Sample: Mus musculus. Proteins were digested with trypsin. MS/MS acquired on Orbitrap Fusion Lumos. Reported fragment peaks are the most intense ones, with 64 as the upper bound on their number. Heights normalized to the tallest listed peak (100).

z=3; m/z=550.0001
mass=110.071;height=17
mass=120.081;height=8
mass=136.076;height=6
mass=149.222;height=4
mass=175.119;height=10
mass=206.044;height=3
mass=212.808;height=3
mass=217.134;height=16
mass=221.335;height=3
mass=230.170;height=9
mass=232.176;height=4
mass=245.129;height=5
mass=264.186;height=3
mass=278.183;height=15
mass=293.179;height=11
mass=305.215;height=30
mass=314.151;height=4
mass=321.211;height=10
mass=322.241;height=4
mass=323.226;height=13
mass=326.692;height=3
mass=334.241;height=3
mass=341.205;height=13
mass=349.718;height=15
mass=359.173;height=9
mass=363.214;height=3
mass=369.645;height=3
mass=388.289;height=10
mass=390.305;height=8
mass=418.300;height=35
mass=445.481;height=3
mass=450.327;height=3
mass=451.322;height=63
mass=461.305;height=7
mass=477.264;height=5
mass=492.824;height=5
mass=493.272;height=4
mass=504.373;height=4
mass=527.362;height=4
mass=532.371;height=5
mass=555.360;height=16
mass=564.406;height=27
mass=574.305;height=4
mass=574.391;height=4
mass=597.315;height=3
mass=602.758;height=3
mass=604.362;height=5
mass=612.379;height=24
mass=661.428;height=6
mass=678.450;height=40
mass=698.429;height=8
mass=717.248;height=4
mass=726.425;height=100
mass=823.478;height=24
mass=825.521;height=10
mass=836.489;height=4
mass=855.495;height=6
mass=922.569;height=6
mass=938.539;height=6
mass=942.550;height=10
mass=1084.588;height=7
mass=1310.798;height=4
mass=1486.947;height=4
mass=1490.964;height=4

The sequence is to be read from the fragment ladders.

Converting the precursor at m/z 550.0001 (3+) to neutral mass gives 1646.978 Da.

y ladder, read from the C-terminal end, beginning with water plus a proton (19.018):
y1 451.322: +432.304 = K(+304.21)
y2 564.406: +113.084 = L/I
y3 678.450: +114.044 = N
y4 825.521: +147.071 = F
y5 922.569: +97.048 = P
Taking the last y ion from MH+ leaves 725.42 = residues left unassigned

b series, read from the N-terminus, starting from a proton (1.007):
b1 418.300: +417.293 = L/I with the terminal +304.21
b2 555.360: +137.060 = H
b3 612.379: +57.019 = G
b4 726.425: +114.046 = N
b5 823.478: +97.053 = P
b7 1084.588: +261.110 = a gap that fits F + N (order open)
From the end of the b ladder to the whole peptide (MH+, less water): 545.39 = a gap that fits K(+304.21) + L/I (order open)

Matched to (tmtpro)-IHGNPFNLK(tmtpro), 1646.975 Da calc. Note that the steps do not separate L from I.

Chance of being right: 99%
Annotation: 110.071 is imm H; 120.081 is imm F; 217.134 is int. PF-CO; 245.129 is int. PF; 278.183 is b2^2+; 305.215 is tag ion; 359.173 is int. NPF; 390.305 is a1; 418.300 is b1; 451.322 is y1; 477.264 is b6-NH3^2+; 527.362 is a2; 555.360 is b2; 564.406 is y2; 612.379 is b3; 661.428 is y3-NH3; 678.450 is y3; 698.429 is a4; 726.425 is b4; 823.478 is b5; 825.521 is y4; 922.569 is y5; 1084.588 is b7